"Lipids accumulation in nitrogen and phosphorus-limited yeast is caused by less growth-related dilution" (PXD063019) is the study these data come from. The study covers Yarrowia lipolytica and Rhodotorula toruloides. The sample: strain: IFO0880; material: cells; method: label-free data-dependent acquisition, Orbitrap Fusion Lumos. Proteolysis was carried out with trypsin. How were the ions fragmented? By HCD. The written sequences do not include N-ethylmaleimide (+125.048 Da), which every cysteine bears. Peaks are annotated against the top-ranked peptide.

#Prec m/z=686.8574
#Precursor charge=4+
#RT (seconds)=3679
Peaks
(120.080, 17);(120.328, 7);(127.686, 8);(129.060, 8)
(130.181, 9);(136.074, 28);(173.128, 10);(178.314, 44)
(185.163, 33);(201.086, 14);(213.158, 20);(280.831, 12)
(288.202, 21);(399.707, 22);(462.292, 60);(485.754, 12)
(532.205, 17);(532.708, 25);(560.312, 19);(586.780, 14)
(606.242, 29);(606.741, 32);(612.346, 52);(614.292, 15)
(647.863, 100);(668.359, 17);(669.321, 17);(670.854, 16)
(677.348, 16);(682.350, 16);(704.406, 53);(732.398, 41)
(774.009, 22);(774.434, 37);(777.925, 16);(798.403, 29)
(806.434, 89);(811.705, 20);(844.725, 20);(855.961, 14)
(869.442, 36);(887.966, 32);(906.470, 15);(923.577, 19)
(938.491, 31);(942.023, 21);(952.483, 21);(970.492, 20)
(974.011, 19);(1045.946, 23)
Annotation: y8 (923.577), y8++ (462.292), y11++ +GQD (612.346), y12++ +A (647.863), y13++ +L (704.406), y14++ +M(+15.99) (777.925), y15++ +G (806.434), y16++ +Y (887.966), y17++ +T (938.491), y18++ +A (974.011), b5 (614.292), b7 +AL (798.403), b7++ (399.707), b8 +A (869.442), b9 +T (970.492), b9++ (485.754), y15-CH4SO++ (774.434), y16-CH4SO++ (855.961), b9-H2O (952.483), b11-H2O++ (586.780), precursor-CH4SO++++ (670.854), precursor-H2O++++ (682.350), internal EA (201.086), Y immonium (136.074)
Interpretation: RQEAEALATYGM(+15.99)LAGQDPTIAPLRR, probability 90%
PTMs: oxidation on M12
Elemental formula: C117H194N36O38S
Error: -2.6 ppm
Intensity explained: 60%
Order not fixed by the main ion series: R1-E5, A6-L7, G15-D17, P18-R25